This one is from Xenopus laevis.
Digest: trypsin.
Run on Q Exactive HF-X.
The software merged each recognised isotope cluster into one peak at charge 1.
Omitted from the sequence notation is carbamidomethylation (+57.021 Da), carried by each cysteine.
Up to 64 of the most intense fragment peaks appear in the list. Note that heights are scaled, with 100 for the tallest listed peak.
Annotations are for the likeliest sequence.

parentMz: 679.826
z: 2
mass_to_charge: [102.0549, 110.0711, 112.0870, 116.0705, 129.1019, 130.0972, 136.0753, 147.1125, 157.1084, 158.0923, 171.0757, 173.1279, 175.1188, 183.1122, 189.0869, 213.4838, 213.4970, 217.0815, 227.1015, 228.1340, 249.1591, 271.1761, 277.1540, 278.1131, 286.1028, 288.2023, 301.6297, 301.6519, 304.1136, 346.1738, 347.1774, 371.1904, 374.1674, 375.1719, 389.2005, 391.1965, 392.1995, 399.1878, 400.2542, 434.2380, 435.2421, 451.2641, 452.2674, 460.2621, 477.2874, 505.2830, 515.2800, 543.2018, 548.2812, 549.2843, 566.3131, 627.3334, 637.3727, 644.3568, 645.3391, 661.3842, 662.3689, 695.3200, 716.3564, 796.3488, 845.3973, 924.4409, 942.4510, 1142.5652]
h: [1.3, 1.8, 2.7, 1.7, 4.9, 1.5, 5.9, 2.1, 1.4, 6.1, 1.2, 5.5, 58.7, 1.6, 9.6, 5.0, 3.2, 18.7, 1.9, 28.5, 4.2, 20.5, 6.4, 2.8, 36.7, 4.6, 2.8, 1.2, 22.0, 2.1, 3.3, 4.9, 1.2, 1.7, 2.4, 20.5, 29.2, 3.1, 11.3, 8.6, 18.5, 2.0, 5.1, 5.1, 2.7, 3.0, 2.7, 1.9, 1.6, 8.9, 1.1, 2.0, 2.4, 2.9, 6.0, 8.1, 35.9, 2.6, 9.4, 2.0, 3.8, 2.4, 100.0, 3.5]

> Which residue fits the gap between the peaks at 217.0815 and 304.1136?
Spacing 87.0321 -> serine (S), residue mass 87.0320.

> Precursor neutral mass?
The expression (m/z − 1.00728) × 2 evaluates to 1357.637 Da.

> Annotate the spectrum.
102.05	E immonium
129.10	y1-H2O
147.11	y1
189.09	a2
217.08	b2
286.10	b3-H2O
304.11	b3
399.19	b4-H2O
400.25	y4
515.28	y5
543.20	int(PESND)
716.36	y7
845.40	y8
924.44	y9-H2O
942.45	y9
1142.57	y11

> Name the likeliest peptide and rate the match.
SESIPESNDGPVK, 0.99

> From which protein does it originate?
Protein disulfide-isomerase (pdia3.S, Q7ZWU3), residues 364 to 376 (other genes whose proteins hold it: 1).

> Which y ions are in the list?
y1, y4, y5, y7, y8, y9 and y11.

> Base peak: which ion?
m/z 942.4510 is identified as y9, representing the last 9 residues (PESNDGPVK), charge 1+.